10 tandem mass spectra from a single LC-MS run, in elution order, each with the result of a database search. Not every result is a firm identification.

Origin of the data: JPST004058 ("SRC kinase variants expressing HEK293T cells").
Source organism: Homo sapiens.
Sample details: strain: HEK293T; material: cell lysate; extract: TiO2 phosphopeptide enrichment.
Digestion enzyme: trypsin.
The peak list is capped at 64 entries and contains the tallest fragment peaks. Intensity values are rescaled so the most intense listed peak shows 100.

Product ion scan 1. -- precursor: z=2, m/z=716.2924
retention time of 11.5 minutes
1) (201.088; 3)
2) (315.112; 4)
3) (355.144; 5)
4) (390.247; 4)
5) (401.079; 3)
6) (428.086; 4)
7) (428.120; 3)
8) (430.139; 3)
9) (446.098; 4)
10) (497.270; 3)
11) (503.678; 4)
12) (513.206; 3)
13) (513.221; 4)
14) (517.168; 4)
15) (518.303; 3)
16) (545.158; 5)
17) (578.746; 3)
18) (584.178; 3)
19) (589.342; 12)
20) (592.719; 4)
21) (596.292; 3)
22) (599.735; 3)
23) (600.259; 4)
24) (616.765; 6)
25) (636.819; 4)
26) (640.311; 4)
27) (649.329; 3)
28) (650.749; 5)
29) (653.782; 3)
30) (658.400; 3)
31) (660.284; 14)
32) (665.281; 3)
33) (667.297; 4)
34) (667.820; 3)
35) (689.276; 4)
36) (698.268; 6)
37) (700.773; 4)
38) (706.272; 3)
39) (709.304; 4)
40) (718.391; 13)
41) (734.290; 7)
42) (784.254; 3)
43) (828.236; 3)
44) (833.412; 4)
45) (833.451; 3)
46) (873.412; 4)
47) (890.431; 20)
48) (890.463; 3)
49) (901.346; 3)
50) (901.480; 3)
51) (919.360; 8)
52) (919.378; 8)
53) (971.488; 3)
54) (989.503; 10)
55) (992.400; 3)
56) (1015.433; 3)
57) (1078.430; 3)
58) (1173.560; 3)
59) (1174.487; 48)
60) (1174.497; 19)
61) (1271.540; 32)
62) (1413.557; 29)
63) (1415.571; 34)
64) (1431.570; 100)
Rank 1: C[Carbamidomethyl]PPSAGQTYS[Phospho]QR
Estimated confidence: 40%
Runners-up: C[Carbamidomethyl]PPSAGQTY[Phospho]SQR (prob. 40%); C[Carbamidomethyl]PPSAGQT[Phospho]YSQR (prob. 10%)
Too few site-determining ions to place the modification firmly.
Protein: Sacsin (SACS, Q9NZJ4) | Residues: 4420-4431 | Organism: Homo sapiens
Annotated peaks, taking the likeliest candidate: {"y5": 734.290, "y7": 919.360, "y10": 1174.487, "y11": 1271.540, "b3": 355.144, "b5": 513.206, "y7-H2O": 901.346, "y10-H2O++": 578.746, "y11-H3PO4": 1173.560, "prec-H3PO4++": 667.297, "prec": 1431.570}

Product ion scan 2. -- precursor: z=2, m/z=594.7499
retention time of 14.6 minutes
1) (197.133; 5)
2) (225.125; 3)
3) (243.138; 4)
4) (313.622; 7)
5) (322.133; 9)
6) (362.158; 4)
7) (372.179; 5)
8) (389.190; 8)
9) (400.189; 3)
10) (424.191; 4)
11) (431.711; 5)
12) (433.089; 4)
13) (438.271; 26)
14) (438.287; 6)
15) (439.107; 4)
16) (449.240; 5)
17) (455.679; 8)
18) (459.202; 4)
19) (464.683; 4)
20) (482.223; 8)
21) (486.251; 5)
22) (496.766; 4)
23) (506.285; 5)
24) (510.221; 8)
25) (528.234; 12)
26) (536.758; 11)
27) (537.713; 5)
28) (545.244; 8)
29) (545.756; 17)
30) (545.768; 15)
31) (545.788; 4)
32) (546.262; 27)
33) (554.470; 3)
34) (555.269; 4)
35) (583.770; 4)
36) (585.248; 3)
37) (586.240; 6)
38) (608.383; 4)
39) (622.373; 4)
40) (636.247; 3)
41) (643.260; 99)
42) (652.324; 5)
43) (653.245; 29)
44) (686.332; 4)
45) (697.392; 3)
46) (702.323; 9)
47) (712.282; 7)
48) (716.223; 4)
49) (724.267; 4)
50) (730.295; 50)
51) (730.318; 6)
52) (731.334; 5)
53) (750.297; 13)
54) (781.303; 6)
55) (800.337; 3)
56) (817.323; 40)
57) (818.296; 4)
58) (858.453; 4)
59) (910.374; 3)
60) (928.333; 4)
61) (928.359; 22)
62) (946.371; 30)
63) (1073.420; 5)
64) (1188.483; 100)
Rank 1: EIESSPQY[Phospho]R
Estimated confidence: 99%
PTMs: phosphorylation on Y8 | Precursor mass error: -0.6 ppm | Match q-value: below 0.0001 | Protein: Ataxin-2-like protein (ATXN2L, Q8WWM7) | Residues: 302-310 | Organism: Homo sapiens
Annotated peaks: {"y4": 643.260, "y4++": 322.133, "y5": 730.295, "y6": 817.323, "y7": 946.371, "b2": 243.138, "b3": 372.179, "b4": 459.202, "y4-NH3++": 313.622, "y5-H2O": 712.282, "y7-H2O": 928.359, "y7-H2O++": 464.683, "b2-H2O": 225.125, "b5-H2O": 528.234, "prec-H3PO4++": 545.756, "prec-NH3++": 586.240}

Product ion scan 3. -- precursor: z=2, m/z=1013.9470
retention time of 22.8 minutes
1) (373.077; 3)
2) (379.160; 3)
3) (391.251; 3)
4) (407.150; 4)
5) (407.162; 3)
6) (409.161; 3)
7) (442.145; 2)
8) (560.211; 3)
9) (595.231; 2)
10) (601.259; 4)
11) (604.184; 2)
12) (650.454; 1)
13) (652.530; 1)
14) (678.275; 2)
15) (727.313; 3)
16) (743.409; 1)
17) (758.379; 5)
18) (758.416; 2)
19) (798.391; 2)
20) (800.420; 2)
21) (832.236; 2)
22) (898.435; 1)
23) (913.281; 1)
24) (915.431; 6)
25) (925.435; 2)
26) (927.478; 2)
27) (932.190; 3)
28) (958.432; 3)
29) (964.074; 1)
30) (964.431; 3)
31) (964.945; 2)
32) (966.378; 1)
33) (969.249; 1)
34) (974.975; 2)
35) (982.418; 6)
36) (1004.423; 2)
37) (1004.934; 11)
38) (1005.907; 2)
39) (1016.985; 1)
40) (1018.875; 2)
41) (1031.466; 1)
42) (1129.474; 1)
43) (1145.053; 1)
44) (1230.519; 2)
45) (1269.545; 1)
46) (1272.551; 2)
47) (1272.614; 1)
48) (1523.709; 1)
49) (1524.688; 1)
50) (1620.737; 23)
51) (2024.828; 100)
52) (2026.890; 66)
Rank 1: YDQPPPVTY[Phospho]QPQQTER
Estimated confidence: 90%
PTMs: phosphorylation on Y9 | Precursor mass error: -1.9 ppm | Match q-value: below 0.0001 | Protein: Protein salvador homolog 1 (SAV1, Q9H4B6) | Residues: 273-288 | Organism: Homo sapiens
Annotated peaks: {"y6": 758.379, "y8": 1129.474, "y9": 1230.519, "y12": 1523.709, "y13": 1620.737, "b3": 407.162, "b5": 601.259, "b8": 898.435, "a3": 379.160, "prec-H3PO4++": 964.945, "prec-H2O++": 1004.934, "prec": 2026.890}

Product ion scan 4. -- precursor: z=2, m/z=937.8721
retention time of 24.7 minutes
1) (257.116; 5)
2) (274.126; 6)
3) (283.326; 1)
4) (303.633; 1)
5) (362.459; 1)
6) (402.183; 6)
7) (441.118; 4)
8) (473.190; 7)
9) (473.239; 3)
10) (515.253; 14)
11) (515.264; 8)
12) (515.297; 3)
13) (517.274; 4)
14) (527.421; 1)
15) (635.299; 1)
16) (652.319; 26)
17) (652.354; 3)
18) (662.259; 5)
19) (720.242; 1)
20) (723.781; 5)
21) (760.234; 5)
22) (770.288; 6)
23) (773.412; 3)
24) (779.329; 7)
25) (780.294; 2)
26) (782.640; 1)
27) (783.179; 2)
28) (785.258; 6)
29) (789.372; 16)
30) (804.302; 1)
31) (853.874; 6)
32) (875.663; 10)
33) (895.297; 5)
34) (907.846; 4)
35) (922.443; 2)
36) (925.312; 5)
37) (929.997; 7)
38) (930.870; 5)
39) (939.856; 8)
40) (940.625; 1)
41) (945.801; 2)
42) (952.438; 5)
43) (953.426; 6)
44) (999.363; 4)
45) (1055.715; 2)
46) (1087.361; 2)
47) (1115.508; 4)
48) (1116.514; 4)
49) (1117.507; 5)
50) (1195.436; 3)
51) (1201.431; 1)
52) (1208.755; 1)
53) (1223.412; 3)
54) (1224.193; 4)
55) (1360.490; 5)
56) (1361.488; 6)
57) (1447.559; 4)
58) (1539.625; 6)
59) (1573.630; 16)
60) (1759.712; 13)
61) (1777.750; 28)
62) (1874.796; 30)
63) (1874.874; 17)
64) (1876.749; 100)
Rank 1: DWQSY[Phospho]YYHHPQDR
Estimated confidence: 90%
Runners-up: DWQS[Phospho]YYYHHPQDR (prob. 5%)
Too few site-determining ions to place the modification firmly.
PTMs: phosphorylation on Y5 | Precursor mass error: +4.6 ppm | Protein: Heterogeneous nuclear ribonucleoprotein U-like protein 2 (HNRNPUL2, Q1KMD3) | Residues: 721-733 | Organism: Homo sapiens
Annotated peaks, taking the likeliest candidate: {"y4": 515.253, "y5": 652.319, "y6": 789.372, "y7": 952.438, "y8": 1115.508, "y11": 1573.630, "y12": 1759.712, "b5": 760.234, "b8": 1223.412, "b9": 1360.490, "y5-NH3": 635.299, "a3": 402.183, "y8 isotope": 1116.514, "b9 isotope": 1361.488}

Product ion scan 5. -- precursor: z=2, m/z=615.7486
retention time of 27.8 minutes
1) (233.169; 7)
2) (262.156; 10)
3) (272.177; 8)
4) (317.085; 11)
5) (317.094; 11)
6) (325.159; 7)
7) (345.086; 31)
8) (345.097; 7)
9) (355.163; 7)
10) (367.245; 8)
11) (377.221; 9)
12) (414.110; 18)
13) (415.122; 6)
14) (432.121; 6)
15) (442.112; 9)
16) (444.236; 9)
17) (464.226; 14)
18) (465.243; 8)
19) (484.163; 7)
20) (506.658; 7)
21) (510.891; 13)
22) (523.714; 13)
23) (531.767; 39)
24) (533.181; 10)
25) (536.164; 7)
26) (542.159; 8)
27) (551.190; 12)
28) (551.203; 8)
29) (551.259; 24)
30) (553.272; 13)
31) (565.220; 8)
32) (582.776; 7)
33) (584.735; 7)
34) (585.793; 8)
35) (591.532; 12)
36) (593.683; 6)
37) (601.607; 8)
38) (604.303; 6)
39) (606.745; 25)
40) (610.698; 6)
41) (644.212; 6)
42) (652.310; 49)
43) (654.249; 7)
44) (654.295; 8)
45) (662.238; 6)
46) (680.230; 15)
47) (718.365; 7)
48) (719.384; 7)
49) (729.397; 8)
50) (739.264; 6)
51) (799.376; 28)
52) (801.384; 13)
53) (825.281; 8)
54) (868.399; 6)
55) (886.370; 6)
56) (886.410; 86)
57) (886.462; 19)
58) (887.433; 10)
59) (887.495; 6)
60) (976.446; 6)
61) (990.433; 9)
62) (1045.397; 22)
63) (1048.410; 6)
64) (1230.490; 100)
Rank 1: TY[Phospho]SFTSAMSR
Estimated confidence: 99%
PTMs: phosphorylation on Y2 | Precursor mass error: +3.1 ppm | Protein: Ral GTPase-activating protein subunit alpha-2 (RALGAPA2, Q2PPJ7) | Residues: 484-493 | Organism: Homo sapiens
Annotated peaks: {"y2": 262.156, "y4": 464.226, "y5": 551.259, "y6": 652.310, "y7": 799.376, "y8": 886.410, "y9++": 565.220, "b2": 345.086, "b3": 432.121, "b5": 680.230, "y8-H2O": 868.399, "b3-H2O": 414.110, "a2": 317.094, "prec-H2O++": 606.745, "prec": 1230.490}

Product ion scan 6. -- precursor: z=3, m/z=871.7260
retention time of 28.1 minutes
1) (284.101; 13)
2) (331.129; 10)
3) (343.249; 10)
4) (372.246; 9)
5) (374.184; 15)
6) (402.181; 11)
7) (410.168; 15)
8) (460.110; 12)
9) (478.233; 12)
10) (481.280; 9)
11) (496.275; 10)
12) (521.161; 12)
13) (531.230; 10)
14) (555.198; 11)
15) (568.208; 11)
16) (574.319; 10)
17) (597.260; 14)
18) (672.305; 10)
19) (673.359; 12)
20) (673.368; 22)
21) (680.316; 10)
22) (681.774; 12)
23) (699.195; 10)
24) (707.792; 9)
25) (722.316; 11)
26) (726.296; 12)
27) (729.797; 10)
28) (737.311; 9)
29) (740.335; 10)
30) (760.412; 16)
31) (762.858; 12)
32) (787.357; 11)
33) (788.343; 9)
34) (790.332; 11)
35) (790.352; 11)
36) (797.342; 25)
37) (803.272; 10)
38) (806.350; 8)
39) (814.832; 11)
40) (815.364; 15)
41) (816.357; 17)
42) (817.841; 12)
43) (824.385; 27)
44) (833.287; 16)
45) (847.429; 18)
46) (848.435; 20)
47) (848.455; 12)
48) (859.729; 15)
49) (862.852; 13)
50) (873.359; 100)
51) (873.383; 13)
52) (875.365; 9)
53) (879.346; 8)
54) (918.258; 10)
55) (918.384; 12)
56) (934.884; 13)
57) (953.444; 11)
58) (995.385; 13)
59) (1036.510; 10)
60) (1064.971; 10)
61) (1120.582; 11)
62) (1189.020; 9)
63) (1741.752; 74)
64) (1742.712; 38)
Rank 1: VTGTEGSSSTLVDY[Phospho]TSTSSTGGSPVR
Estimated confidence: 50%
Annotated peaks: {"y7": 673.359, "y9": 847.429, "y15++": 797.342, "b9": 806.350, "y13-NH3++": 681.774, "b9-H2O": 788.343}

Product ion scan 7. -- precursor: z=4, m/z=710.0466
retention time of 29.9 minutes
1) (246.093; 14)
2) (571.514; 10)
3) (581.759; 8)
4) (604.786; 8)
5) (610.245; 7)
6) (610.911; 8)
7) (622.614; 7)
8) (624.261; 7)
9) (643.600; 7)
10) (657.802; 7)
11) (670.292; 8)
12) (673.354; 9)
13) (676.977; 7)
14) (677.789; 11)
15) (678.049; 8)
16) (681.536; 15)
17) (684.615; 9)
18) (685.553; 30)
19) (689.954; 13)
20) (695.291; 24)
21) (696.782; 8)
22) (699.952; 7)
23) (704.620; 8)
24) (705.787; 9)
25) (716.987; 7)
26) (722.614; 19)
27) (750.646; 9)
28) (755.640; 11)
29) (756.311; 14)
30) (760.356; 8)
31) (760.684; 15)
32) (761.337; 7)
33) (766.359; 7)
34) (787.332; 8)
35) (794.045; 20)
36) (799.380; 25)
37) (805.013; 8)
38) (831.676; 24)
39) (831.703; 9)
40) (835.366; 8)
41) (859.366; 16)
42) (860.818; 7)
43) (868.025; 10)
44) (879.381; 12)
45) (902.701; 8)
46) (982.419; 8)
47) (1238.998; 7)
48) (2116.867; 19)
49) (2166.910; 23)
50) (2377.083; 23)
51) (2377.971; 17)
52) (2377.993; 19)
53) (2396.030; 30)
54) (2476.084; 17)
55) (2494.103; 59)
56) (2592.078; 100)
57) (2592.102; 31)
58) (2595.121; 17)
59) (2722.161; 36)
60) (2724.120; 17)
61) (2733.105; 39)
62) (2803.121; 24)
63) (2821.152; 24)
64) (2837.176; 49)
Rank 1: NMVDLVNTHHLHS[Phospho]S[Phospho]SDDEDDRLK
Estimated confidence: 15%
Runners-up: NMVDLVNTHHLHS[Phospho]SS[Phospho]DDEDDRLK (prob. 15%); NMVDLVNT[Phospho]HHLHS[Phospho]SSDDEDDRLK (prob. 10%); NMVDLVNTHHLHSS[Phospho]S[Phospho]DDEDDRLK (prob. 10%)
Too few site-determining ions to place the modification firmly.
Annotated peaks, taking the likeliest candidate: {"y17+++": 722.614, "y18+++": 755.640, "y19": 2377.971, "y20+++": 831.676, "y21": 2592.078, "y22++++": 681.536, "b2": 246.093, "y18-H3PO4": 2166.910, "y21-H3PO4": 2494.103, "prec-H3PO4++++": 685.553, "prec-NH3++++": 705.787, "prec": 2837.176}

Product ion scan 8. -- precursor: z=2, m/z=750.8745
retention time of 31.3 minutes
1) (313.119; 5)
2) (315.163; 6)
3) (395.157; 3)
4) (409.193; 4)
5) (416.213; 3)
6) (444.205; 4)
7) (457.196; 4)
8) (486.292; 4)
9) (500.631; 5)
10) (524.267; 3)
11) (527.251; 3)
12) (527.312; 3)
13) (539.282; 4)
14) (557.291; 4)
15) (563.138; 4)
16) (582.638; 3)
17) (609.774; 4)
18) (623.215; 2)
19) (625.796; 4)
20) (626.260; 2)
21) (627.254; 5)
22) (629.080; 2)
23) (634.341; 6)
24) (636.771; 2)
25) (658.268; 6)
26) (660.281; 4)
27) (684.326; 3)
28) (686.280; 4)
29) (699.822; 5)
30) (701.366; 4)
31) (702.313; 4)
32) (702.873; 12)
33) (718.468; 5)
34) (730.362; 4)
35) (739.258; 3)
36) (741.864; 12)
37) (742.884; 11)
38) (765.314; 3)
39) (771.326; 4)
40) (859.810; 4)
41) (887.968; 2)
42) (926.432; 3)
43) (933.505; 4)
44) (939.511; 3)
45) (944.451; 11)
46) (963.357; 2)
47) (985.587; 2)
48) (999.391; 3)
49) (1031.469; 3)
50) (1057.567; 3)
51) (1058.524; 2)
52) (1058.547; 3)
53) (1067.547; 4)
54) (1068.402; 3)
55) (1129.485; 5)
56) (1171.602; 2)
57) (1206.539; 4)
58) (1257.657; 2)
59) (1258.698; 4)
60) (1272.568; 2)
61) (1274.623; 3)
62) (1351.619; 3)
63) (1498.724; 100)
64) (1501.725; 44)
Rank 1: ENSLLY[Phospho]SEIPKK
Estimated confidence: 90%
PTMs: phosphorylation on Y6 | Precursor mass error: +4.8 ppm | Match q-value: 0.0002 | Protein: Dipeptidyl peptidase 9 (DPP9, Q86TI2) | Residues: 83-94 | Organism: Homo sapiens
Annotated peaks: {"y7": 944.451, "y10": 1257.657, "b4": 444.205, "b5": 557.291, "b9": 1129.485, "y7-H2O": 926.432, "b3-H2O": 313.119, "b5-H2O": 539.282, "a4": 416.213, "prec-H2O++": 741.864}

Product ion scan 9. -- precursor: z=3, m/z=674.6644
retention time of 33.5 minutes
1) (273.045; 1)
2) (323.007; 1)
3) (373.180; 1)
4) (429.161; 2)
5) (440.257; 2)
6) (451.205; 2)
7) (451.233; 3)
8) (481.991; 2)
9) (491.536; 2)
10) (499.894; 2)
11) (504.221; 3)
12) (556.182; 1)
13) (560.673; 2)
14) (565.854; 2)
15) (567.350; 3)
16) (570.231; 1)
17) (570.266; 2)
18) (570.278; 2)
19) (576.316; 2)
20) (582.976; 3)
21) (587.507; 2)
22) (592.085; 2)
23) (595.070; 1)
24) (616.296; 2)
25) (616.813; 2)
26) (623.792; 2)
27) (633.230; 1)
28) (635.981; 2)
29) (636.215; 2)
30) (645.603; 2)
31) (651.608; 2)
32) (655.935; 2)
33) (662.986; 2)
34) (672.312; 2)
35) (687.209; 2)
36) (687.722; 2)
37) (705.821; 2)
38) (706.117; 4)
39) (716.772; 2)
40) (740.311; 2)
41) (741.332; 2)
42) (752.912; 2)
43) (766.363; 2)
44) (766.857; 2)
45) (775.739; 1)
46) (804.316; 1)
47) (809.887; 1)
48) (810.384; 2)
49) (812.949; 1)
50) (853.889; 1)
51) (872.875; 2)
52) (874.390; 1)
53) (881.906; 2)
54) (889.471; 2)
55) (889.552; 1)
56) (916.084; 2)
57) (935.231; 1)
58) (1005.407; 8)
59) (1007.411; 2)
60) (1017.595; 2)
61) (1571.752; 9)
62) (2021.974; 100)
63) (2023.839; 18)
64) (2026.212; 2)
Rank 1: AELHPVELKPFQDY[Phospho]QK
Estimated confidence: 90%
PTMs: phosphorylation on Y14 | Precursor mass error: +2.7 ppm | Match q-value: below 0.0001 | Protein: Protein PRRC2A (PRRC2A, P48634) | Residues: 2048-2063 | Organism: Homo sapiens
Annotated peaks: {"y4": 633.230, "y7": 1005.407, "y9++": 623.792, "y12": 1571.752, "y13+++": 570.278, "b4": 451.233, "b8": 889.471, "prec": 2021.974}

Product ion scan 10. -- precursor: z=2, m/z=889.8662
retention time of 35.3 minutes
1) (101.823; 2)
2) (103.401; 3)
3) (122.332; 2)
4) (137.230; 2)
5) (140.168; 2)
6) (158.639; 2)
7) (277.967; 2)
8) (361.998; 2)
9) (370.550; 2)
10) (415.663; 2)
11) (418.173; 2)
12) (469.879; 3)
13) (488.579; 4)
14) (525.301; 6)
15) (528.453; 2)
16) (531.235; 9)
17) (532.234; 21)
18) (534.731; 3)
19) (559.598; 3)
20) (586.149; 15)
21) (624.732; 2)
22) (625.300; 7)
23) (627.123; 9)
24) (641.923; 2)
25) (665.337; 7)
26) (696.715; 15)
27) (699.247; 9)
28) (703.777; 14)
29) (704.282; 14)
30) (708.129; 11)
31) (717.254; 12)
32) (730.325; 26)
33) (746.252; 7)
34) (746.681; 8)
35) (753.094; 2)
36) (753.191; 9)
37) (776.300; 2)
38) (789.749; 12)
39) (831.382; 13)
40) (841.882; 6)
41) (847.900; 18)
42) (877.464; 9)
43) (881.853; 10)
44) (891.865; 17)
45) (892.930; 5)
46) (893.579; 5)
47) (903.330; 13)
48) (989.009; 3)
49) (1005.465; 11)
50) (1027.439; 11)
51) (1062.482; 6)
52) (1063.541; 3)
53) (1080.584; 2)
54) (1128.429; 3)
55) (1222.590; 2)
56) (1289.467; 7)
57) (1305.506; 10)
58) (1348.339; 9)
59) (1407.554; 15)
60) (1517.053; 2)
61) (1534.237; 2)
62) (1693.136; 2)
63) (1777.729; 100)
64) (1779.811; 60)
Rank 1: SGDITY[Phospho]GQFAQLY[Phospho]R
Estimated confidence: 90%
PTMs: phosphorylation on Y6 and phosphorylation on Y13 | Precursor mass error: +3.6 ppm | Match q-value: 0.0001 | Protein: 1-phosphatidylinositol 4,5-bisphosphate phosphodiesterase gamma-1 (PLCG1, P19174) | Residues: 205-218 | Organism: Homo sapiens
Annotated peaks: {"y3": 531.235, "y5": 730.325, "y7": 1005.465, "y8": 1062.482, "y9": 1305.506, "y10++": 703.777, "b6": 717.254, "b6-H2O": 699.247, "y10++ isotope": 704.282}